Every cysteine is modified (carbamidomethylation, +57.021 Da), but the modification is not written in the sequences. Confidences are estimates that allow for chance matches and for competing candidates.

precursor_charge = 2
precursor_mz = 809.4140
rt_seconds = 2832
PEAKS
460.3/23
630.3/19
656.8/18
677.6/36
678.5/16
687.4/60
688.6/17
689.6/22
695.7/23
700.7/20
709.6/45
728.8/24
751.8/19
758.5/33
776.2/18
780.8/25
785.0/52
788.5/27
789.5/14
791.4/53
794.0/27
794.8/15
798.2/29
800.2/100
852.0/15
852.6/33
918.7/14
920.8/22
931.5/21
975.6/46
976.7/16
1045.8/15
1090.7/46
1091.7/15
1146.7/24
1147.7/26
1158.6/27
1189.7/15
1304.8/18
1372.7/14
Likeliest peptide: SLIDVDGCAGGLTIAR
Match confidence: 0.99
Modified residues: only the fixed ones; Monoisotopic mass: 1616.8192 Da; Share of listed intensity explained: 46%; Bond coverage: 10 of 15; Protein's organism: Acanthamoeba castellanii; Observed mass: 1616.813 Da; Order taken from the database: S1-L2, G10-L12, T13-I14, A15-R16
Labelled peaks:
460.3	y4
687.4	y7
758.5	y8
918.7	y9
975.6	y10
1090.7	y11
1189.7	y12
1304.8	y13
709.6	y14^2
931.5	b9
1158.6	b12
1372.7	b14
800.2	prec-18^2
688.6	y7 iso1
976.7	y10 iso1
1091.7	y11 iso1

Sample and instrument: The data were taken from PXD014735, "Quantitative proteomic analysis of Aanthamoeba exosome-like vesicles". The sample analysed here came from Acanthamoeba castellanii. Sample conditions: strain: ATCC 30010; material: extracellular vesicles from culture supernatant; medium: PYG medium (proteose peptone yeast extract glucose); extract: exosome-like vesicle protein, trypsin digest, desalted. Proteolysis: trypsin. Note that the data were acquired on LTQ Orbitrap with CID fragmentation. Fragment tolerance: 0.5 m/z.